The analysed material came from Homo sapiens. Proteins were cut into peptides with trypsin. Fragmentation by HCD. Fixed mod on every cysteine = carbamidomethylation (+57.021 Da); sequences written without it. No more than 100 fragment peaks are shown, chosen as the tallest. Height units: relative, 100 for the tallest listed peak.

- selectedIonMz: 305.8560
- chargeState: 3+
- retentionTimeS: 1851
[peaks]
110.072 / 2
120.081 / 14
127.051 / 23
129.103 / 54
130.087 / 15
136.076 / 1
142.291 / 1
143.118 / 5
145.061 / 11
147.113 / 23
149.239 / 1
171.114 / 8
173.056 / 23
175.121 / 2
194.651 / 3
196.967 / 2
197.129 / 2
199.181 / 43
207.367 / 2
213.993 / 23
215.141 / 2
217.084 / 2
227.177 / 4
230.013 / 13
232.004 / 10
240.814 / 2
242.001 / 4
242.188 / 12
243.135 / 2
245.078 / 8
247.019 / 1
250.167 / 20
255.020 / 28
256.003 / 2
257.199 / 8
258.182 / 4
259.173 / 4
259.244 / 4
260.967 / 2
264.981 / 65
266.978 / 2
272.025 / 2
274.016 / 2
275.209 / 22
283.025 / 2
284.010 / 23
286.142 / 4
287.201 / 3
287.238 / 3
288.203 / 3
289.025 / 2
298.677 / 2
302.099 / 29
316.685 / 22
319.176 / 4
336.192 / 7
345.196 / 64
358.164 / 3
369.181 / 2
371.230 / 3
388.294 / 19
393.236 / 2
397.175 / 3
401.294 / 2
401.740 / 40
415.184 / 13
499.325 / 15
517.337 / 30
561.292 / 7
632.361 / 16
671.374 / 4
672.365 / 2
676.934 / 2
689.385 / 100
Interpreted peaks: y1 147.113, y2 275.209, y3 388.294, y3++ 194.651, y4 517.337, y4++ 259.173, y5 632.361, y5++ 316.685, y6 689.385, y6++ 345.196, y7++ 401.740, b2 227.177, y1-H2O 129.103, y1-NH3 130.087, y2-H2O 257.199, y2-NH3 258.182, y4-H2O 499.325, y4-H2O++ 250.167, y6-H2O 671.374, y6-NH3 672.365, y6-H2O++ 336.192, a2 199.181, internal LG-CO 143.118, internal GD-CO 145.061, internal LG 171.114, internal GD 173.056, internal EL-CO 215.141, internal DE-CO 217.084, internal LK 242.188, internal EL 243.135, internal DE 245.078, internal LGD 286.142, internal GDE 302.099, internal DEL 358.164, internal ELK 371.230, internal LGDE 415.184
Top candidate: LLGDELKK, probability 0.99
PTMs: none
Precursor error: +2.7 ppm
Intensity explained: 70%
Source protein: Centromere-associated protein E (CENPE, Q02224)
Protein positions: 1089-1096
Protein's organism: Homo sapiens
Measured neutral mass: 914.546 Da
Residues the ladder does not order: none